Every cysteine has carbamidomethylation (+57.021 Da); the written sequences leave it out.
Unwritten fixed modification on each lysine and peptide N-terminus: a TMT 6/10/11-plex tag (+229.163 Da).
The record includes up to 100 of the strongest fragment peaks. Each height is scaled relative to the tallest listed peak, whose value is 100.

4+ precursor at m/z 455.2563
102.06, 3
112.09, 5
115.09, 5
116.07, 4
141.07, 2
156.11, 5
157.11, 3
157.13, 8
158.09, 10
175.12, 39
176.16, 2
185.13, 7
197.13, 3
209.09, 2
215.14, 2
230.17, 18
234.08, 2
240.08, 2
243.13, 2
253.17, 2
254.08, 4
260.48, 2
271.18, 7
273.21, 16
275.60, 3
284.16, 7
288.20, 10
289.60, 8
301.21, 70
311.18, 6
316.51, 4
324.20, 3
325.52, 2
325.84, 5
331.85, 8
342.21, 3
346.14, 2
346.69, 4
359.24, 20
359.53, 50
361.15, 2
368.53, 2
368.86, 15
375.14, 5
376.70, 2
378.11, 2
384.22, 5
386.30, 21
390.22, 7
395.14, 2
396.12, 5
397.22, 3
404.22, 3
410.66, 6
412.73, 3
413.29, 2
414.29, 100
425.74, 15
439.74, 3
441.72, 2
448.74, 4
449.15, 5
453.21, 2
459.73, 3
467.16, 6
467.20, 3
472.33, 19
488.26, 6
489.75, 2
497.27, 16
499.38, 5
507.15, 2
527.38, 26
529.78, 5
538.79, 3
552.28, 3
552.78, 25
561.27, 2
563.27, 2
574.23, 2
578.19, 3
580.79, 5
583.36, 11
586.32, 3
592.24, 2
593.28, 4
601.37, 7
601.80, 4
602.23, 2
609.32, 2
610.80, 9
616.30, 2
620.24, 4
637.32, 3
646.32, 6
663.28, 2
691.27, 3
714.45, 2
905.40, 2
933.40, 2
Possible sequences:
#1 ALIAGGGAPEIELALR + a calcium ion in place of two protons (+37.947 Da) (site open) (confidence 90%)
From protein: T-complex protein 1 subunit delta (Cct4, P80315); Location: 420-435; Organism: Mus musculus; Observed mass: 1816.996 Da
Ion assignments:
immonium E	102.06
immonium R-NH3	112.09
y1-H2O	157.11
internal IA-CO	157.13
y1-NH3	158.09
y1	175.12
internal IA	185.13
internal IE-CO	215.14
intact tag	230.17
internal IE	243.13
y2-NH3	271.18
a1	273.21
y2	288.20
b1	301.21
y3-NH3	342.21
y3	359.24
a2	386.30
b2	414.29
y4	472.33
y8++	489.75
a3	499.38
b3	527.38
y5-H2O	583.36
y5	601.37
y12-H2O++	601.80
y12++	610.80
y13-H2O++	637.32
y13++	646.32
y6	714.45

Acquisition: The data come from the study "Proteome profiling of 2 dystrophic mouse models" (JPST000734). Organism of origin: Mus musculus. Sample conditions: strain: C57BL/6 background; material: tibialis anterior muscle; health: mixed: healthy and Duchenne muscular dystrophy models; time: 16 weeks of age; multiplexed genotypes: wild type, mdx, mdx52 (3 mice each); fraction: IEF fraction 54. Digestion was done with trypsin. Setup: Q Exactive, HCD.